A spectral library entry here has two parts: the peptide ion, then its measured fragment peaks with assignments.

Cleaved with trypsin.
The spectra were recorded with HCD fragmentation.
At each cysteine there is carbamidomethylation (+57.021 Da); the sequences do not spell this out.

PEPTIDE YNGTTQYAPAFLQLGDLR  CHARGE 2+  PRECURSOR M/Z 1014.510
147.1126 5
172.0711 4 internal-NG
175.1190 14 y1
183.1130 4
199.1811 4
201.1240 4
212.1026 23 internal-TQ-H2O
215.1398 4
228.1336 7
230.1134 8 internal-TQ
233.0936 4
237.1225 6
260.1965 6
265.1168 7
271.1399 4
278.1130 6 b2
288.2027 42 y2
296.1976 13
318.1090 4 b3-NH3
334.1388 4
335.1347 4 b3
340.1617 18
350.1368 5
393.1779 4 internal-TQY
416.2901 7
450.6234 4
455.1891 17
460.2506 7 y4
530.3264 5
533.9481 4
538.2228 4
539.2145 6
556.2370 6
573.3394 4 y5
612.9846 4
639.2821 7
643.4178 6
647.2871 4
722.3500 4
747.3839 5
760.3966 5
814.4794 15 y7
832.2730 5
896.4691 5
900.9814 14
901.9838 15
961.5498 7 y8
1010.4246 7
1017.6102 13
1018.6207 13
1129.6349 100 y10
1132.6338 53
1180.5139 8
1181.5347 5
1200.6764 44 y11
1246.7252 5
1310.4413 6
1346.7701 6
1347.7825 7
1363.7393 32 y12
1461.8007 7
1473.5031 7
1474.4403 5
1592.8336 14 y14
Match confidence: very high

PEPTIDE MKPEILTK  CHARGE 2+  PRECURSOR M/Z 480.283
142.1219 6
143.0813 10
143.1175 16
147.1122 11 y1
169.1328 1
175.1184 7
183.1124 2
185.0915 1
187.1438 14
197.1275 3
199.1072 6
200.1022 13
213.0864 1
215.1205 5
215.1387 9
226.1540 1
227.1019 26
230.1491 2 y2-H2O
242.1495 2
243.1149 3 b2-NH3
248.1597 6 y2
254.1481 2
260.1423 6 b2
264.9605 1
268.5202 2
285.1907 11
299.1700 1
304.1609 37
314.6562 9
323.6613 1
327.1291 6
340.1866 35 internal-PEI
350.7150 11 y6²⁺
361.2443 13 y3
374.2394 2
412.2203 2
415.2669 2
415.6673 2
419.1886 9
425.2736 5
440.2186 2
441.2368 2
449.2219 2
453.2704 11 internal-PEIL
474.3249 12 y4
518.2539 17
536.3044 3
554.3177 6 internal-PEILT
570.2975 2
572.3261 2
586.3200 21
603.3716 3 y5
628.3030 7
629.2875 11
646.3137 45
648.3264 6
682.4120 7 y6-H2O
700.4220 100 y6
726.3821 7
744.3862 15
759.3992 3
816.4186 36
827.4427 2
845.4363 18
Match confidence: very high

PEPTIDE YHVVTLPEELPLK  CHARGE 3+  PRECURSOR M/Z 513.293
147.1128 37 y1
157.0970 11
166.0611 4
183.1494 19 internal-LP-CO
185.0917 8
199.1079 20 internal-PE-CO
201.1234 4 internal-VT
209.1394 8 internal-HV-CO
211.1440 14 internal-LP
213.0870 9
218.1492 3
227.1023 25 internal-PE
235.1079 3
237.1344 13 internal-HV
243.1340 3 internal-EL
259.0930 3 internal-EE
260.1966 10 y2
273.1339 11 a2
284.1029 17
300.1188 3
301.1296 97 b2
301.1641 4
317.2177 4
339.2396 8 y3-H2O
356.1455 42 internal-PEE
357.2495 100 y3
364.1974 8
400.1981 66 b3
402.1780 3
404.2335 8 y7-H2O²⁺
413.2391 79 y7²⁺
419.2403 12
441.2359 9 internal-TLPE
451.2172 4
469.2278 34 internal-LPEE
470.3329 22 y4
483.2352 8
497.2517 8
499.2633 22 b4
501.2540 3
515.2624 4
525.2040 3
538.2906 4
566.2792 17 internal-PEELP
572.3233 7
579.3161 8
581.3646 7 y5-H2O
582.3024 61 b5-H2O
596.3190 12
599.3779 32 y5
600.3066 28
600.3984 3
614.3322 12
679.3669 11 internal-PEELPL
695.3900 25 b6-H2O
710.4082 10 y6-H2O
713.3929 21 b6
714.4060 9
726.3826 9
727.3954 4
728.4187 50 y6
789.4526 8
825.4716 73 y7
841.4096 18
Match confidence: very high

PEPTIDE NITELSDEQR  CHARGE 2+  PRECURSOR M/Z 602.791
141.1017 5
147.1125 1
155.1172 9
158.0917 2 y1-NH3
169.1329 1
175.1188 13 y1
183.1122 13
187.1432 1
197.1278 5
199.1801 1
200.1198 2
200.1388 81 a2
200.1536 1
203.1012 3 internal-TE-CO
214.1544 9
227.1753 3
228.1334 21 b2
231.0957 8 internal-TE
245.1236 1
262.5323 1
268.1439 1
286.1500 2 y2-NH3
303.1766 16 y2
311.1709 3 b3-H2O
312.1555 1 b3-NH3
329.1818 5 b3
344.1818 1 internal-ITE
344.2885 1
354.1652 2
358.2100 1
414.2047 1 y3-H2O
431.0894 1
432.2174 16 y3
440.2128 2 b4-H2O
441.1972 1 b4-NH3
458.2190 2 b4
459.7126 1
481.7389 3
518.2828 5
518.7128 1
547.2450 6 y4
558.2978 17
563.2533 1
574.3323 2
580.2793 2
585.2836 1
585.3851 1
593.3001 9
593.7974 13
634.2773 27 y5
646.3160 15
747.3615 33 y6
750.0367 2
858.3961 8 y7-H2O
876.4027 26 y7
902.4313 2
933.4251 2
946.4467 2
959.4368 2 y8-H2O
960.4433 4
977.4503 100 y8
977.6550 2
987.4475 2
1100.5219 8
Match confidence: high